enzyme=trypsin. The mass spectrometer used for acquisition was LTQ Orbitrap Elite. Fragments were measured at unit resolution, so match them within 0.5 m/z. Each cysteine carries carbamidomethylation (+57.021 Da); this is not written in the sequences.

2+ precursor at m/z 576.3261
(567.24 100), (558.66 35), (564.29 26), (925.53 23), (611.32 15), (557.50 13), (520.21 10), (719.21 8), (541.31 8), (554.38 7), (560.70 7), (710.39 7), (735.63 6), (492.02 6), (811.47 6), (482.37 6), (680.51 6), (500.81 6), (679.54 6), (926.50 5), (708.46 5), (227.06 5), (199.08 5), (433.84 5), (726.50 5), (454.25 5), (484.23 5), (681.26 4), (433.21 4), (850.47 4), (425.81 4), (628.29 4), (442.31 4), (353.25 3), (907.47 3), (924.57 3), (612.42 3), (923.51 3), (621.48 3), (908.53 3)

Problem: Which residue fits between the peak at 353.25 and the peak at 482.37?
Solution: The residue matching the gap of 129.12 is glutamate (E), residue mass 129.04.

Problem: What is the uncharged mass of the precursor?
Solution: M = (m/z − 1.00728) × 2 = 1150.638 Da.

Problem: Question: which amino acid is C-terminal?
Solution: Lysine, symbol K.

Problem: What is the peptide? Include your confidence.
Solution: LLNTVEETTK(+4) (99%)

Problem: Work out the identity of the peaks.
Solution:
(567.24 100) [prec-18^2+], (558.66 35) [n/a], (564.29 26) [n/a], (925.53 23) [y8], (611.32 15) [y5], (557.50 13) [n/a], (520.21 10) [y9^2+], (719.21 8) [n/a], (541.31 8) [b5], (554.38 7) [n/a], (560.70 7) [n/a], (710.39 7) [y6], (735.63 6) [n/a], (492.02 6) [n/a], (811.47 6) [y7], (482.37 6) [y4], (680.51 6) [n/a], (500.81 6) [n/a], (679.54 6) [n/a], (926.50 5) [y8 isotope], (708.46 5) [n/a], (227.06 5) [b2], (199.08 5) [a2], (433.84 5) [n/a], (726.50 5) [n/a], (454.25 5) [n/a], (484.23 5) [n/a], (681.26 4) [n/a], (433.21 4) [n/a], (850.47 4) [n/a], (425.81 4) [n/a], (628.29 4) [n/a], (442.31 4) [b4], (353.25 3) [y3], (907.47 3) [y8-18], (924.57 3) [n/a], (612.42 3) [y5 isotope], (923.51 3) [n/a], (621.48 3) [n/a], (908.53 3) [n/a]

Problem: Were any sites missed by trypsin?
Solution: Zero missed sites.

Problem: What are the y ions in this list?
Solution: y3, y4, y5, y6, y7, y8 and y9.

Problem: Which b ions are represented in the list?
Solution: b2, b4 and b5.